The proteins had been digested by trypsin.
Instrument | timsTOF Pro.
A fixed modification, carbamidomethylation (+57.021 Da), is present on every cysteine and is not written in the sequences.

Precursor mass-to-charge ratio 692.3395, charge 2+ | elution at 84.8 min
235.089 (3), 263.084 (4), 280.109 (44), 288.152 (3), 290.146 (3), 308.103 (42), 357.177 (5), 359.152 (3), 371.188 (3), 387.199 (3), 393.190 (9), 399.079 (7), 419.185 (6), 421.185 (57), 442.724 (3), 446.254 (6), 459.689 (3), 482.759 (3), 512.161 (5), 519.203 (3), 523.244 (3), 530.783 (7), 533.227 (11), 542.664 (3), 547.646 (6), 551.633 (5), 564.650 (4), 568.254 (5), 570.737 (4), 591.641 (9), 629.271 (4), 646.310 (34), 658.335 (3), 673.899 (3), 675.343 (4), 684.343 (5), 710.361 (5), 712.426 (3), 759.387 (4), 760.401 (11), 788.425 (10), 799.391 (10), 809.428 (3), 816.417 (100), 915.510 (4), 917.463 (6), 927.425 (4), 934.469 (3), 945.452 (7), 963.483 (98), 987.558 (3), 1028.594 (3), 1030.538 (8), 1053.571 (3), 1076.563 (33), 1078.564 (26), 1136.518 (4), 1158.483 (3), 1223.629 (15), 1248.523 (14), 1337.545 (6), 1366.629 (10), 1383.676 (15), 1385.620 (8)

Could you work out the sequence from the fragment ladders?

The precursor sits at m/z 692.3395 with charge 2+, so the neutral mass is 1382.664 Da.

y series, read from the C-terminus, starting from water plus a proton (19.018):
y2 290.146: +271.128 = a gap that fits D + R (order open)
y3 419.185: +129.039 = E
y4 533.227: +114.042 = N
y5 646.310: +113.083 = L/I
y6 759.387: +113.077 = L/I
y7 816.417: +57.030 = G
y8 963.483: +147.066 = F
y9 1076.563: +113.080 = L/I
y10 1223.629: +147.066 = F
From the last y ion to the intact peptide (MH+): 160.04 = C(+57.02)

b ions: N-terminus first, starting mass one proton (1.007):
b2 308.103: +307.096 = a gap that fits C(+57.02) + F (order open)
b3 421.185: +113.082 = L/I
b4 568.254: +147.069 = F

Sequence with mass gaps: CFLFGLLNE<271.128>. Mass does not tell L from I, so L stands for either.

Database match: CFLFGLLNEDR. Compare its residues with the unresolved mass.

The gap of 271.128 is DR, calculated 271.128.
Calculated mass 1382.665 Da; observed 1382.664 Da.

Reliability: almost certain, 99%
Peak identities:
290.15: y2+
419.19: y3+
533.23: y4+
646.31: y5+
759.39: y6+
816.42: y7+
963.48: y8+
1076.56: y9+
1223.63: y10+
308.10: b2+
421.19: b3+
568.25: b4+
799.39: y7-NH3+
280.11: a2+
393.19: a3+